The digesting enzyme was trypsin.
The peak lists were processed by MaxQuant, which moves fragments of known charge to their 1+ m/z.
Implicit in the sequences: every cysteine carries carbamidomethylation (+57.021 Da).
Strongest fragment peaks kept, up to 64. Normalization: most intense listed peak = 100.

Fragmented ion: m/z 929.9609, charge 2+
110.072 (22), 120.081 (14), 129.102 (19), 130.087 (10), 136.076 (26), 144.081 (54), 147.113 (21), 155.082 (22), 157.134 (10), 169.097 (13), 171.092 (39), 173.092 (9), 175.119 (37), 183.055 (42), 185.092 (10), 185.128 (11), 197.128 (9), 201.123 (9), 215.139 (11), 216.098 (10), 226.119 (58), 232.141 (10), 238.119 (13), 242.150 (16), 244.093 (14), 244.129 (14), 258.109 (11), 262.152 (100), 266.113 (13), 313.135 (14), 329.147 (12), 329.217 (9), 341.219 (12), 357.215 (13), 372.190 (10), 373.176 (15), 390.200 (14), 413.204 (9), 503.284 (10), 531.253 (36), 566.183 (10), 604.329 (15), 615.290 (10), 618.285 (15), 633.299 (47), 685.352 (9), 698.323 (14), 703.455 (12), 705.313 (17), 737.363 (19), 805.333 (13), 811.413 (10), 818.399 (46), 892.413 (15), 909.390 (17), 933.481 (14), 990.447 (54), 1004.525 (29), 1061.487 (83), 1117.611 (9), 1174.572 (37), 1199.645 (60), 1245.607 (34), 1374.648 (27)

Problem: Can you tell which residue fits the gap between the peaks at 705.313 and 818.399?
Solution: The peaks are 113.086 apart, matching leucine or isoleucine (L/I) with residue mass 113.084.

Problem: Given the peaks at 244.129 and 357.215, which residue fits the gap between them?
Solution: The gap equals 113.086 and corresponds to leucine or isoleucine (L/I), which has a residue mass of 113.084.

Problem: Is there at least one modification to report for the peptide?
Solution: No modifications to list.

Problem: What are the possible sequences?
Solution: ATALQEAIAGDLSSPGDSR (0.99)

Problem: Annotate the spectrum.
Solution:
262.15  y_2
1061.49  y_11
226.12  b_3-H2O
990.45  y_10
818.40  y_8
1174.57  y_12
175.12  y_1
531.25  y_5
1245.61  y_13
1374.65  y_14
155.08  b_2-H2O
705.31  y_7
242.15  int. LQ
618.29  y_6
244.13  b_3
244.09  int. AGD
357.22  b_4
329.15  int. QEA
258.11  int. QE
185.13  int. AL
185.09  int. SP
157.13  int. AL-CO
685.35  b_7
173.09  b_2
201.12  int. LS
329.22  a_4

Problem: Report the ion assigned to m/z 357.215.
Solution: m/z 357.215 represents b_4, namely the first 4 residues (ATAL), charge 1+.

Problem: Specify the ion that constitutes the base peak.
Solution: It is y_2 at m/z 262.152: the last 2 residues (SR), charge 1+.

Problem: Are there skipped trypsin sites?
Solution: Zero.